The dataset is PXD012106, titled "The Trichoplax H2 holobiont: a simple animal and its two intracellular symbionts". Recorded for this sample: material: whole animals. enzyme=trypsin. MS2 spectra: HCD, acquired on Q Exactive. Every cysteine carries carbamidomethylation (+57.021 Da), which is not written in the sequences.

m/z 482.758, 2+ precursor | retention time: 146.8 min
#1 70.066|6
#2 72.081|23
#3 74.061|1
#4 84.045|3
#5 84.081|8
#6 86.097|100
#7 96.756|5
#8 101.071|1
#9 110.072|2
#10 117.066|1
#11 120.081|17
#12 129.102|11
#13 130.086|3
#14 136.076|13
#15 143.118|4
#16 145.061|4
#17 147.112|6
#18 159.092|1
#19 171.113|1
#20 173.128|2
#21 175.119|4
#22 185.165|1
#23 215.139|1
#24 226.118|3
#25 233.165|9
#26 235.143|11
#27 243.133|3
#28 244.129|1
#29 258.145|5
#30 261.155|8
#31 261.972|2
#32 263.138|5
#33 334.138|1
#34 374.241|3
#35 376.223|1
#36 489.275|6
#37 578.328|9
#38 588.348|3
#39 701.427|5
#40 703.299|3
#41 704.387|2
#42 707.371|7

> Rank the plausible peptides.
SGLEGFINK
Estimated probability: 0.99

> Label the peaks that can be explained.
mz,ion
84.045,imm(E-H2O)
84.081,imm(K-NH3)
86.097,imm(L/I)
117.066,a2
120.081,imm(F)
129.102,y1-H2O
130.086,y1-NH3
143.118,int(GL-CO)
145.061,b2
147.112,y1
171.113,int(GL)
215.139,int(LE-CO)
243.133,int(LE)
244.129,y2-NH3
258.145,b3
261.155,y2
334.138,int(EGF)
374.241,y3
578.328,y5
707.371,y6

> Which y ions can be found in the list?
y1, y2, y3, y5 and y6.

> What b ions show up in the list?
b2 and b3.